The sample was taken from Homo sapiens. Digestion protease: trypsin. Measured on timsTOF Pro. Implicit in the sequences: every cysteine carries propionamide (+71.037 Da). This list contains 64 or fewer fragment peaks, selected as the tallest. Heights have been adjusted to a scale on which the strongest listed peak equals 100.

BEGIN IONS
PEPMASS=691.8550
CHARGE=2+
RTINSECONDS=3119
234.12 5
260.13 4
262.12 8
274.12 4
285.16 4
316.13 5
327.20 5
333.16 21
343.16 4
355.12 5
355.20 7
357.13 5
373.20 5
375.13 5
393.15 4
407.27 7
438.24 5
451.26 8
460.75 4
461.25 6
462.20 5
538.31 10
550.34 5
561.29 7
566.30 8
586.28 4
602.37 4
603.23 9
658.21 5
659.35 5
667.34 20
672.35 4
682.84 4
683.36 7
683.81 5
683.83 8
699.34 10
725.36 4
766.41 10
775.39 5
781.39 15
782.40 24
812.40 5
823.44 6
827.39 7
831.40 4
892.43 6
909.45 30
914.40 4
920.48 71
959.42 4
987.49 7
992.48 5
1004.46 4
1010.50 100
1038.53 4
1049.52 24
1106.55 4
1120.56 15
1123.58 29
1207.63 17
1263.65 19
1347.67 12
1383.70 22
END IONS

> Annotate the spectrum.
y3 (407.27) | y4 (538.31) | y5 (667.34) | y6 (781.39) | y7 (909.45) | y8 (1010.50) | y9 (1123.58) | b3 (260.13) | b4 (373.20) | y7-NH3 (892.43) | y8-H2O (992.48) | y9-NH3 (1106.55) | y11-H2O (1263.65) | b4-H2O (355.20) | b7-NH3 (699.34) | b8-H2O (827.39) | b9-NH3 (959.42) | prec-H2O++ (682.84) | internal NEM (375.13)

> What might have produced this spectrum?
TGTLTQNEMIFK 99%

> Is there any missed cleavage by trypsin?
The peptide contains none.

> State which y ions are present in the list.
y3, y4, y5, y6, y7, y8 and y9.